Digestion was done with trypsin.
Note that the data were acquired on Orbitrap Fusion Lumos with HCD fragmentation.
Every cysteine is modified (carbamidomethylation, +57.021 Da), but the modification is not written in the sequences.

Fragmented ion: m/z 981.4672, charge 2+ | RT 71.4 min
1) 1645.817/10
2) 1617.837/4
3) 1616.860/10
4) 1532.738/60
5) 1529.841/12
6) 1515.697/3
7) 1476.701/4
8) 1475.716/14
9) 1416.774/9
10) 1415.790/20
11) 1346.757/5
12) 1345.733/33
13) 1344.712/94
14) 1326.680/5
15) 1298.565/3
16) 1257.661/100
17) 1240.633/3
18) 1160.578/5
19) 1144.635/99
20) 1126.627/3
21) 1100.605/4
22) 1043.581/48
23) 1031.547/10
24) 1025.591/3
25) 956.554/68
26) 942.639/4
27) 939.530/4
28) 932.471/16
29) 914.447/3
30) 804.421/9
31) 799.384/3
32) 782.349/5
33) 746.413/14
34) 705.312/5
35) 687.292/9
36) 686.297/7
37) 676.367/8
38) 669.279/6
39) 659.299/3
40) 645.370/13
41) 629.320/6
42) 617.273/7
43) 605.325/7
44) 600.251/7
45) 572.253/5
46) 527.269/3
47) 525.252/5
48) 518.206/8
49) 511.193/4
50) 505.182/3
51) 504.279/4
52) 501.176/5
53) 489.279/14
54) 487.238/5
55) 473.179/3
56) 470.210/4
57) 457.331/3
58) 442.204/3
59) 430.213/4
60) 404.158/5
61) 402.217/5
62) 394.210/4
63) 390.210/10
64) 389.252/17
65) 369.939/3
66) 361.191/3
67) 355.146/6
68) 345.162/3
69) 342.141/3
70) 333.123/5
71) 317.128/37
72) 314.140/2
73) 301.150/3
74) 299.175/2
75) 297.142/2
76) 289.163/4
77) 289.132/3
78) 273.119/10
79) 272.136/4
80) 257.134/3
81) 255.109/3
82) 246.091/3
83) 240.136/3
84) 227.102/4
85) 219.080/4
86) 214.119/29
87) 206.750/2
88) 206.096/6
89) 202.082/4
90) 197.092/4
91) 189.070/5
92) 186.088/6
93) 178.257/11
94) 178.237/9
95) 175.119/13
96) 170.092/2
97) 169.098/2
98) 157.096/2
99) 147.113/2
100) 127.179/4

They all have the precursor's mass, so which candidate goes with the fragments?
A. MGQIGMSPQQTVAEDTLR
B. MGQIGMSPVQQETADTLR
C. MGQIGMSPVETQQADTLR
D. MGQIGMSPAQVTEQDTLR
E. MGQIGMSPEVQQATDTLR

Answer: E
Matched b and y fragment ions: 14 for A, 15 for B, 15 for C, 14 for D and 19 for E.

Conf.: 90%
Annotated peaks: 175.119 is y1 | 189.070 is b2 | 289.132 is a3 | 301.150 is internal-QAT | 317.128 is b3 | 389.252 is y3 | 402.217 is a4 | 430.213 is b4 | 470.210 is b5-NH3 | 487.238 is b5 | 504.279 is y4 | 605.325 is y5 | 629.320 is y11 2+ | 676.367 is y6 | 687.292 is b7-H2O | 705.312 is b7 | 804.421 is y7 | 932.471 is y8 | 1031.547 is y9 | 1160.578 is y10 | 1240.633 is y11-NH3 | 1257.661 is y11 | 1326.680 is y12-H2O | 1475.716 is y13 | 1515.697 is y14-NH3 | 1532.738 is y14 | 1645.817 is y15
Apparently also in the isolation window: VNMSNASITSPITGVVTNR (2+), giving 214.119 is b2 | 289.163 is y2 | 345.162 is b3 | 390.210 is y3 | 489.279 is y4 | 617.273 is b6 | 645.370 is y6 | 746.413 is y7 | 956.554 is y9 | 1043.581 is y10 | 1144.635 is y11 | 1415.790 is y14 | 1616.860 is y16